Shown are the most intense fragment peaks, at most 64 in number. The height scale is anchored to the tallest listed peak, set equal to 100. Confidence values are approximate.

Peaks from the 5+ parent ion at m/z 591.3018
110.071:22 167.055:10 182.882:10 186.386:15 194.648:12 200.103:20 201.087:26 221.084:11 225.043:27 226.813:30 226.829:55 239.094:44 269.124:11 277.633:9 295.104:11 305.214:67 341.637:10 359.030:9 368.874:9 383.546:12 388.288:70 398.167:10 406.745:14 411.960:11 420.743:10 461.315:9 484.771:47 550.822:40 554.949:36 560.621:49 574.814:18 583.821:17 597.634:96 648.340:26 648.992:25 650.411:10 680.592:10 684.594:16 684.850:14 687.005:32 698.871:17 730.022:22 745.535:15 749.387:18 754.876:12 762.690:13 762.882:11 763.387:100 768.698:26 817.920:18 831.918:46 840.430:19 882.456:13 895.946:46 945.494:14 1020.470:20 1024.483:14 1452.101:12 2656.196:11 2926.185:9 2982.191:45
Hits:
- [+304.2071]-RHNQQPTETEHQPGNEDK[+304.2071]QA (confidence 99%)
PTMs: a TMTpro tag on the N-terminus and a TMTpro tag on K18 | Formula: C110[13C]14H196N36[15N]4O43 | Monoisotopic mass: 2951.4731 Da | Precursor error: -0.2 ppm | Matched intensity: 50% | Bond coverage: 13 of 19 | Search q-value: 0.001 | Order not fixed by the main ion series: H2-Q4, P6-T7, P13-G14, K18-A20
Identified fragments: 763.387: b(10)^2, 597.634: b(12)^3, 305.214: whole tag, 484.771: b(5)^2, 831.918: b(11)^2, 895.946: b(12)^2, 554.949: b(11)^3, 687.005: b(15)^3, 201.087: y(2)-NH3, 648.340: b(8)^2, 648.992: b(14)^3, 730.022: b(16)^3, 110.071: immonium H, 200.103: y(2)-H2O, 574.814: b(7)-H2O^2, 583.821: b(7)^2, 698.871: b(9)^2, 945.494: int PGNEDK[+304.2071], 754.876: b(10)-NH3^2, 269.124: int PGN, 398.167: int PGNE, 420.743: b(4)^2, 650.411: y(3), 461.315: b(1)

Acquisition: Cleaved with trypsin. Instrument for these spectra: Orbitrap Fusion Lumos.